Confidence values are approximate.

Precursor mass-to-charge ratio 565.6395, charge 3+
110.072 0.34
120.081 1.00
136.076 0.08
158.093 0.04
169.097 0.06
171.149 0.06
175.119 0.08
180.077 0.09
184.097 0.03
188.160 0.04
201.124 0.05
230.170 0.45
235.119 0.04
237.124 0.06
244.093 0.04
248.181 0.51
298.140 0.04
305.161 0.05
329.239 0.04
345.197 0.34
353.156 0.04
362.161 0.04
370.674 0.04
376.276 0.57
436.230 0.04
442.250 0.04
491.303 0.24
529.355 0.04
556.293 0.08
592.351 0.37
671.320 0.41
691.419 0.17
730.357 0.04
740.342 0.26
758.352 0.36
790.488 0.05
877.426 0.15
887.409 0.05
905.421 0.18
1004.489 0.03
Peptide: (tmt)-DPNDSFVVTDK(tmt)
Est. probability: 0.99
Modified residues: a TMT 6/10/11-plex tag on the N-terminus and a TMT 6/10/11-plex tag on K11 | Theoretical neutral mass: 1693.8929 Da | Explained intensity: 73% | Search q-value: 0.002 | From protein: U6 snRNA-associated Sm-like protein LSm7, putative (PF3D7_1209200, Q8I5V6) | Order taken from the database: none
Interpreted peaks: 120.081 = F immonium, 376.276 = y1, 230.170 = intact tag, 671.320 = b4, 592.351 = y3, 758.352 = b5, 345.197 = b1, 740.342 = b5-H2O, 491.303 = y2, 905.421 = b6, 691.419 = y4, 877.426 = a6, 556.293 = b3, 887.409 = b6-H2O, 790.488 = y5, 201.124 = VT internal, 730.357 = a5, 442.250 = b2, 1004.489 = b7

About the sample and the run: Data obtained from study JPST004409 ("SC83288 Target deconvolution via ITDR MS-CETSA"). organism=Plasmodium falciparum. Recorded for this sample: run type: fraction series; material: live cells; treatment: SC83288 dose series and vehicle (DMSO); thermal challenge temperature: 37 °C; TMT channels: 10-point SC83288 concentration range and DMSO; fraction: 8. The protease here was trypsin. Precursors were fragmented using HCD; instrument: Q Exactive.